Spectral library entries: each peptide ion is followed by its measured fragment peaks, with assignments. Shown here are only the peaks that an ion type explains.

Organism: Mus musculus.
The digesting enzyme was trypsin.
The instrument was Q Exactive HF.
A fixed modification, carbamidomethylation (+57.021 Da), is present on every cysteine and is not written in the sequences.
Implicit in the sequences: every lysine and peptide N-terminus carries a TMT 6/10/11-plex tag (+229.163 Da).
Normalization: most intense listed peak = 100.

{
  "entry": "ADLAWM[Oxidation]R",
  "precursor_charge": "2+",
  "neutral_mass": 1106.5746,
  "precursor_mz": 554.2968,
  "peak_mz": [112.088,158.093,159.092,175.119,230.171,301.208,416.235,501.326,522.297,529.320,600.357,628.359,758.441,786.440],
  "rel": [18,33,38,100,80,10,54,8,56,38,59,32,23,9],
  "assignment": ["immonium R-NH3","y1-NH3","immonium W","y1","tag ion","b1","b2","a3","precursor-CH4SO++","b3","b4","y5-CH4SO","a5","b5"]
}
Assignment confidence: very high

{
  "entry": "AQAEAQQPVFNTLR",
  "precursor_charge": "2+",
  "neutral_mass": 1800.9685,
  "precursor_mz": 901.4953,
  "peak_mz": [101.072,120.081,158.093,169.134,175.119,197.129,200.103,230.171,273.213,288.204,301.208,401.272,429.267,458.240,472.309,486.268,500.304,601.352,629.347,650.365,700.384,828.443,846.484,928.507,956.503,974.543,1173.640,1302.684,1373.721,1501.775],
  "rel": [10,8,8,16,41,14,10,100,30,8,46,15,46,9,13,8,23,15,53,8,31,36,31,9,39,9,21,9,12,8],
  "assignment": ["immonium Q","immonium F","y1-NH3","int PV-CO","y1","int PV","int QA","tag ion","a1","y2","b1","a2","b2","int PVFN","a3","y4-NH3","b3","a4","b4","y5","b5","b6","y7","a7","b7","y8","y10","y11","y12","y13"]
}
Assignment confidence: very high

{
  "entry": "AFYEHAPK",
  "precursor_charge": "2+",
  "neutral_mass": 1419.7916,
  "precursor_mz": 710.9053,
  "peak_mz": [110.072,169.098,230.171,273.213,301.208,376.276,420.281,448.276,473.329,544.367,583.347,611.340,740.384,849.447,877.443,948.480],
  "rel": [15,11,100,15,26,26,9,23,72,14,7,18,38,14,22,9],
  "assignment": ["immonium H","int AP","tag ion","a1","b1","y1","a2","b2","y2","y3","a3","b3","b4","a5","b5","b6"]
}
Assignment confidence: very high

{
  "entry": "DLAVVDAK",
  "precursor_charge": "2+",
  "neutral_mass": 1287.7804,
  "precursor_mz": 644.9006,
  "peak_mz": [230.171,345.198,376.277,430.286,447.314,458.282,501.324,529.320,562.341,628.389,661.410,727.454,842.485],
  "rel": [100,34,28,10,34,21,6,34,10,20,10,5,16],
  "assignment": ["tag ion","b1","y1","a2","y2","b2","a3","b3","y3","b4","y4","b5","b6"]
}
Assignment confidence: very high